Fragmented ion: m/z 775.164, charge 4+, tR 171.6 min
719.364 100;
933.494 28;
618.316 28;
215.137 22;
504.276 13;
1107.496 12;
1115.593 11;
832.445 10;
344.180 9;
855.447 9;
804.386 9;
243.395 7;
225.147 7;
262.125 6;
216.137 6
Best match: VVDPETTLFLIASKTFTTAETITNANTAK - highly likely
Mods: none; Formula: C138H225N33O47; Explained intensity: 83%; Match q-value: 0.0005; Protein match: Glucose-6-phosphate isomerase (PGI1, P12709); Observed mass: 3096.627 Da
Fragment assignments: {"215.137": "internal TL", "344.180": "internal ETI", "504.276": "y5", "618.316": "y6", "719.364": "y7", "832.445": "y8", "855.447": "b8", "933.494": "y9", "1115.593": "b10"}

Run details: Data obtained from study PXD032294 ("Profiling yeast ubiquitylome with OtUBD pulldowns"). Organism(s): Saccharomyces cerevisiae. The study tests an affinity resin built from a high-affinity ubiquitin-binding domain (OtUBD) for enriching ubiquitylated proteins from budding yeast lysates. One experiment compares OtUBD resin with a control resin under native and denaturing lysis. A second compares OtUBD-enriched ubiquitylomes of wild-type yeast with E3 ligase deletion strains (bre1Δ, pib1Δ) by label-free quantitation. The sample: material: whole cell lysate, affinity pulldown eluate; medium: YPD; time: mid-exponential phase. Proteolytic enzyme: trypsin. MS instrument: Q Exactive.